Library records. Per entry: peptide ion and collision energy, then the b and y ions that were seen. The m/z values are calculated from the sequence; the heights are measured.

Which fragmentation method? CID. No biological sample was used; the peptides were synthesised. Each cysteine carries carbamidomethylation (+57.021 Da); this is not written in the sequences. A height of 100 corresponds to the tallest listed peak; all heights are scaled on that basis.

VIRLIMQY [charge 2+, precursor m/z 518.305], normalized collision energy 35
182.081 [39] <y1>
213.160 [6] <b2>
298.218 [1] <b5(2+)>
310.140 [30] <y2>
363.738 [4] <b6(2+)>
369.261 [18] <b3>
427.768 [83] <b7(2+)>
441.180 [70] <y3>
468.770 [4] <y7(2+)>
482.345 [10] <b4>
554.264 [4] <y4>
595.429 [100] <b5>
667.348 [11] <y5>
726.469 [77] <b6>
823.449 [20] <y6>
854.528 [86] <b7>

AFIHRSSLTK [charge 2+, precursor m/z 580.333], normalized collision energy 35
219.113 [21] <b2>
248.160 [25] <y2>
313.182 [6] <b5(2+)>
332.197 [6] <b3>
361.245 [10] <y3>
400.214 [8] <b7(2+)>
414.738 [54] <y7(2+)>
448.277 [25] <y4>
456.756 [33] <b8(2+)>
469.256 [15] <b4>
471.280 [100] <y8(2+)>
507.280 [65] <b9(2+)>
535.309 [29] <y5>
544.814 [27] <y9(2+)>
625.357 [23] <b5>
691.410 [42] <y6>
712.389 [12] <b6>
799.421 [17] <b7>
828.469 [73] <y7>
912.505 [75] <b8>
941.553 [25] <y8>
1013.553 [40] <b9>

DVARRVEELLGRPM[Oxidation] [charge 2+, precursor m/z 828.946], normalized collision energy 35
263.106 [2] <y2>
442.241 [5] <b4>
476.229 [1] <y4>
589.313 [5] <y5>
598.342 [3] <b5>
608.329 [4] <y10(2+)>
619.846 [5] <b11(2+)>
686.380 [3] <y11(2+)>
697.410 [30] <b6>
702.397 [16] <y6>
721.898 [3] <y12(2+)>
746.423 [10] <b13(2+)>
771.433 [100] <y13(2+)>
831.439 [3] <y7>
955.496 [11] <b8>
960.482 [2] <y8>
1059.550 [4] <y9>
1068.580 [1] <b9>
1181.664 [2] <b10>
1215.651 [4] <y10>
1238.685 [2] <b11>

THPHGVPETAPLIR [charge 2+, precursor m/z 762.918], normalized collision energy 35
239.114 [4] <b2>
363.688 [2] <b7(2+)>
473.226 [3] <b4>
498.340 [2] <y4>
530.247 [2] <b5>
569.377 [1] <y5>
595.338 [4] <y11(2+)>
629.315 [23] <b6>
643.864 [100] <y12(2+)>
670.425 [4] <y6>
855.411 [1] <b8>
896.520 [62] <y8>
995.588 [5] <y9>
1027.496 [2] <b10>
1052.610 [19] <y10>
1189.669 [5] <y11>
1286.722 [24] <y12>
1350.716 [1] <b13>

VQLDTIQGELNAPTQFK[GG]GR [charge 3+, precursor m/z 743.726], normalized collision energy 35
228.134 [14] <b2>
232.140 [2] <y2>
311.177 [1] <y4(2+)>
341.218 [8] <b3>
456.245 [5] <b4>
474.278 [25] <y3>
509.775 [8] <y8(2+)>
557.293 [4] <b5>
566.797 [6] <y9(2+)>
621.347 [7] <y4>
623.339 [13] <y10(2+)>
670.377 [11] <b6>
687.860 [5] <y11(2+)>
716.371 [35] <y12(2+)>
749.405 [2] <y5>
780.400 [30] <y13(2+)>
798.436 [7] <b7>
836.942 [9] <y14(2+)>
850.453 [3] <y6>
855.457 [1] <b8>
887.466 [11] <y15(2+)>
944.979 [34] <y16(2+)>
947.506 [37] <y7>
984.500 [8] <b9>
999.518 [2] <b17(2+)>
1001.521 [100] <y17(2+)>
1018.543 [7] <y8>
1065.551 [2] <y18(2+)>
1097.584 [2] <b10>
1132.586 [7] <y9>
1211.627 [2] <b11>
1245.670 [1] <y10>
1282.664 [4] <b12>
1431.734 [2] <y12>

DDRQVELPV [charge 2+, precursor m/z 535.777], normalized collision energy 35
215.139 [51] <y2>
231.061 [1] <b2>
328.223 [14] <y3>
420.751 [3] <y7(2+)>
428.712 [4] <b7(2+)>
457.266 [5] <y4>
477.238 [43] <b8(2+)>
515.221 [2] <b4>
614.289 [8] <b5>
743.332 [22] <b6>
840.494 [3] <y7>
856.416 [100] <b7>
953.469 [3] <b8>

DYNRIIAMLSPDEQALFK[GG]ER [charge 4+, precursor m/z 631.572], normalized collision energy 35
304.162 [1] <y2>
331.666 [2] <b5(2+)>
347.188 [1] <y4(2+)>
388.208 [8] <b6(2+)>
403.730 [1] <y5(2+)>
423.727 [10] <b7(2+)>
449.561 [6] <y10(3+)>
478.572 [6] <y11(3+)>
489.247 [20] <b8(2+)>
516.267 [4] <y12(3+)>
546.299 [19] <y3>
549.242 [5] <b4>
559.947 [11] <y13(3+)>
567.799 [2] <y8(2+)>
583.626 [4] <y14(3+)>
589.305 [17] <b10(2+)>
621.321 [3] <y15(3+)>
662.326 [9] <b5>
673.839 [43] <y10(2+)>
693.368 [5] <y4>
717.355 [100] <y11(2+)>
749.063 [8] <y18(3+)>
759.867 [1] <b13(2+)>
773.897 [40] <y12(2+)>
775.410 [15] <b6>
806.452 [2] <y5>
823.896 [1] <b14(2+)>
839.417 [8] <y13(2+)>
846.447 [8] <b7>
859.414 [2] <b15(2+)>
874.935 [13] <y14(2+)>
877.489 [1] <y6>
931.477 [2] <y15(2+)>
977.487 [8] <b8>